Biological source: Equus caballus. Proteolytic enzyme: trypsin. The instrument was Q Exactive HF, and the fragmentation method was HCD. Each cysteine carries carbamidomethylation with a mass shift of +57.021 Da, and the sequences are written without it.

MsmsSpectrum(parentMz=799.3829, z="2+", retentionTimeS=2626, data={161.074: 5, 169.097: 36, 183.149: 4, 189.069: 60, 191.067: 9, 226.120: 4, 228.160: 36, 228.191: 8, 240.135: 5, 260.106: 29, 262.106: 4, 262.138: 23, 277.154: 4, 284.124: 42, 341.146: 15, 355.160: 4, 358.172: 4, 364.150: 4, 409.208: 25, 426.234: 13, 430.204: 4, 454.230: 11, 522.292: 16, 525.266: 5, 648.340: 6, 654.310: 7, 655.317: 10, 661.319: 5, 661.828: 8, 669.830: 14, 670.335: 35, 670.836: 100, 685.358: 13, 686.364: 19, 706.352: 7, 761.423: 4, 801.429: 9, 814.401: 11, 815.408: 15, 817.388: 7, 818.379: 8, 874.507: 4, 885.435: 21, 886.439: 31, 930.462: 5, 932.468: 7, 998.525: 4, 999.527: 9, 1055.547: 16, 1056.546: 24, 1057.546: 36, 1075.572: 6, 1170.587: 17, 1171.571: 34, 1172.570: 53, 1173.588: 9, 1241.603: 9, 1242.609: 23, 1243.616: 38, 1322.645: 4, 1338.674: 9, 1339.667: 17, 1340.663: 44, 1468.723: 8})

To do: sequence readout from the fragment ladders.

Converting the precursor at m/z 799.3829 (2+) to neutral mass gives 1596.751 Da.

y series, read from the C-terminus, starting from water plus a proton (19.018):
y2 262.138: +243.120 = a gap consistent with D + K, or G + W, or R + S
y3 409.208: +147.070 = F
y4 522.292: +113.084 = L/I
y5 685.358: +163.066 = Y
y6 814.401: +129.043 = E
y7 885.435: +71.034 = A
y8 998.525: +113.090 = L/I
y9 1055.547: +57.022 = G
y10 1170.587: +115.040 = D
y12 1338.674: +168.087 = a gap consistent with A + P
Whole peptide (MH+) minus the last y ion: 259.08 = a gap consistent with C(+57.02) + V, or M + Q

From a start of one proton (1.007), the b ions read from the N-terminal end:
b2 189.069: +188.062 = a gap consistent with G + M, or S + T
b3 260.106: +71.037 = A

Putting the steps together: <188.062>A<168.087>DGLAEYLF<243.120>. This is not a full sequence. L = Leu or Ile.

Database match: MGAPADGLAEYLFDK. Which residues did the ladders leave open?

188.062 = MG (calculated 188.062)
168.087 = PA (calculated 168.090)
243.120 = DK (calculated 243.122)
Its calculated mass is 1596.749 Da, and the precursor gives 1596.751.

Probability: 0.99
Peaks accounted for: 262.138 is y2; 409.208 is y3; 522.292 is y4; 685.358 is y5; 814.401 is y6; 885.435 is y7; 998.525 is y8; 1055.547 is y9; 1170.587 is y10; 1241.603 is y11; 1338.674 is y12; 669.830 is y12++; 189.069 is b2; 260.106 is b3; 661.319 is y12-NH3++; 161.074 is a2; 226.120 is int GAP; 240.135 is int APA; 284.124 is int PAD; 341.146 is int PADG; 355.160 is int APAD; 364.150 is int AEY; 454.230 is int PADGL; 525.266 is int PADGLA